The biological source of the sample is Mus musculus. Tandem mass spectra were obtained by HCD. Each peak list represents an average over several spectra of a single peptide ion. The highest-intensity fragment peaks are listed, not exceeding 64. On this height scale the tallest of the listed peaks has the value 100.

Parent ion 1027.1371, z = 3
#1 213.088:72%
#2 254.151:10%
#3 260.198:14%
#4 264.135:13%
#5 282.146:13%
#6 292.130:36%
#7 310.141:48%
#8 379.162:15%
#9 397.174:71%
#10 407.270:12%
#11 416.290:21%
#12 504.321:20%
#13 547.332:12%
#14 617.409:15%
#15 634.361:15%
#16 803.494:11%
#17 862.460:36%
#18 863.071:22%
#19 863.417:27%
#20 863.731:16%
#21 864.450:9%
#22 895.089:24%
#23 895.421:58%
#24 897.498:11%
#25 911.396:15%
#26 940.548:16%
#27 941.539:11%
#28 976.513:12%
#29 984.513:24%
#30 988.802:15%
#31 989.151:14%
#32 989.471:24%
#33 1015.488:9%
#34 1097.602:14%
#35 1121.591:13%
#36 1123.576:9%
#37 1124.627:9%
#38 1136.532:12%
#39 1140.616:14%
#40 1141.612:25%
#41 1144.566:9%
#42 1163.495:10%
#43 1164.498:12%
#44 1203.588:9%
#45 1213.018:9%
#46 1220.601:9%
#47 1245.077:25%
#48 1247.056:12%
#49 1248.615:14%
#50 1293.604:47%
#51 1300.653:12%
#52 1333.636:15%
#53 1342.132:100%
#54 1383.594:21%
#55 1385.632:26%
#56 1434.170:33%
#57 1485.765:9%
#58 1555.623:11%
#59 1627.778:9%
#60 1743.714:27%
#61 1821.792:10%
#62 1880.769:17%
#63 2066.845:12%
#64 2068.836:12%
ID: DPPSPPPLVIWHGMGDSC(cam)C(cam)NPMSMGVIK
ID confidence: 99%
Monoisotopic mass: 3078.3894 Da
Explained intensity: 61%
Backbone bonds with an ion: 18 of 27
Protein: Palmitoyl-protein thioesterase 1 (Ppt1, O88531)
Taxon: Mus musculus
Order taken from the database: P7-I10, G13-M14, G15-D16, S17-C18, P21-M22, G25-V26, I27-K28
Assignments:
y24 2+ 1342.132
b2 213.088
b4 397.174
b3 310.141
y23 2+ 1293.604
y8 862.460
b3-H2O 292.130
y26 2+ 1434.170
y16 1743.714
y25 2+ 1385.632
y22 2+ 1245.077
y27 3+ 13C2 989.471
y12 1383.594
y4 416.290
int PPPLV 504.321
y17 1880.769
y27 3+ 988.802
b4-H2O 379.162
int PPPLVI 617.409
y6 634.361
y27 3+ 13C 989.151
y2 260.198
a3 282.146
y18 2066.845
y9 976.513
int PPLV 407.270
y10 1136.532
y5 547.332
y14 1555.623